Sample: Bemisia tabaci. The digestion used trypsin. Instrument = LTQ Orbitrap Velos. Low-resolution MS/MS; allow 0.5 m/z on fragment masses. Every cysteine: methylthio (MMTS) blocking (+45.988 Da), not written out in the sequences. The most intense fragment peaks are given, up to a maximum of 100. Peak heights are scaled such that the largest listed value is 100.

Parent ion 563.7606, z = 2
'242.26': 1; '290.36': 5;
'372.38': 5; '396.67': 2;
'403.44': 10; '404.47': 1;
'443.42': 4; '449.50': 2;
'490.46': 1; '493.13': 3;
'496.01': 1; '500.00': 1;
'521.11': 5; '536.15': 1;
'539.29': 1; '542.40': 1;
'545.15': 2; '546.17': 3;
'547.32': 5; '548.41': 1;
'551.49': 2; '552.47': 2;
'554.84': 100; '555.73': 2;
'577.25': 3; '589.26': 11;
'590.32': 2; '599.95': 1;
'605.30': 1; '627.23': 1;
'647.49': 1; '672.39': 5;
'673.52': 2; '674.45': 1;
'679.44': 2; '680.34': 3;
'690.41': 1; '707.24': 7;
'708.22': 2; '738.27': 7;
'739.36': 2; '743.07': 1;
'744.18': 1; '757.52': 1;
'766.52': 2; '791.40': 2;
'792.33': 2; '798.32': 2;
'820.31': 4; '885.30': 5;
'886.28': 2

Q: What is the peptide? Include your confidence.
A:
1. QLFCWIDR (confidence 0.99)

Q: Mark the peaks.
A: 403.44 y3, 404.47 y3 M+1, 521.11 b4-NH3, 554.84 precursor-H2O^2, 589.26 y4, 590.32 y4 M+1, 707.24 b5-NH3, 708.22 b5-NH3 M+1, 738.27 y5, 739.36 y5 M+1, 820.31 b6-NH3, 885.30 y6, 886.28 y6 M+1

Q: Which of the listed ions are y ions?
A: y3, y4, y5 and y6.

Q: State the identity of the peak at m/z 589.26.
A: It is y4 at m/z 589.26: the last 4 residues (WIDR), charge 1+.

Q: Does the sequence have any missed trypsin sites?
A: None were missed.

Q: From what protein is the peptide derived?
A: Phosphatidylinositol transfer protein N-terminal domain-containing protein (BEMITA_LOCUS6928, A0A9P0C8K7), residues 238 to 245.